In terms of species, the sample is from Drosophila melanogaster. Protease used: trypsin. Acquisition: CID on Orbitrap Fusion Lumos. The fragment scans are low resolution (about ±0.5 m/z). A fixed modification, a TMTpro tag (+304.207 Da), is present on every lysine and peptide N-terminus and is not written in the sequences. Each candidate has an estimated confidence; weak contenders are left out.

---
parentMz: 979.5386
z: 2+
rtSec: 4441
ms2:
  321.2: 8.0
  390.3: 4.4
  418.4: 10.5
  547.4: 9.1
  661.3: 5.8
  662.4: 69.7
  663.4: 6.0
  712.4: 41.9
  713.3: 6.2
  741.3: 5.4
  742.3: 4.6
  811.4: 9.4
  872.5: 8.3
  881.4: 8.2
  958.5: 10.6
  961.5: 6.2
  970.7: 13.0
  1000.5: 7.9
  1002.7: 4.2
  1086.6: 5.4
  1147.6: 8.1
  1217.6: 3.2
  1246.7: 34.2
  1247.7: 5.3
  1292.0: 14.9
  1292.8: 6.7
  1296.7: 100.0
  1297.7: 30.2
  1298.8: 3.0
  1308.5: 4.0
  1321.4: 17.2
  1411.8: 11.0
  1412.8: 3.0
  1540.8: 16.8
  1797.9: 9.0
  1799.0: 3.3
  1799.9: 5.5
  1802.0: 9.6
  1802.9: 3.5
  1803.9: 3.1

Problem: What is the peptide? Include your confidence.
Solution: IEDPLQFVPAGTNPR
Reliability: 99%

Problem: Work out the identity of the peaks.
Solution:
712.4: y7
811.4: y8 +V
958.5: y9 +F
1086.6: y10 +Q
1296.7: y12 +PL
1411.8: y13 +D
1540.8: y14 +E
418.4: b1 +I
547.4: b2 +E
662.4: b3 +D
872.5: b5 +PL
1000.5: b6 +Q
1147.6: b7 +F
1246.7: b8 +V
741.3: b4-H2O
390.3: a1
970.7: precursor-H2O(2+)
663.4: b3 isotope
713.3: y7 isotope
1247.7: b8 isotope
1297.7: y12 isotope
1412.8: y13 isotope

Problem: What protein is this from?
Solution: Protein hu-li tai shao (hts, Q02645), residues 487 to 501 (not unique: other genes encoding it, 1).

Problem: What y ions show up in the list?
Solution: y7, y8, y9, y10, y12, y13 and y14.

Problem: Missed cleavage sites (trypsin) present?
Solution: No missed sites.

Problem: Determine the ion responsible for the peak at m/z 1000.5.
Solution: m/z 1000.5 is labelled b6, which refers to the first 6 residues (IEDPLQ), charge 1+.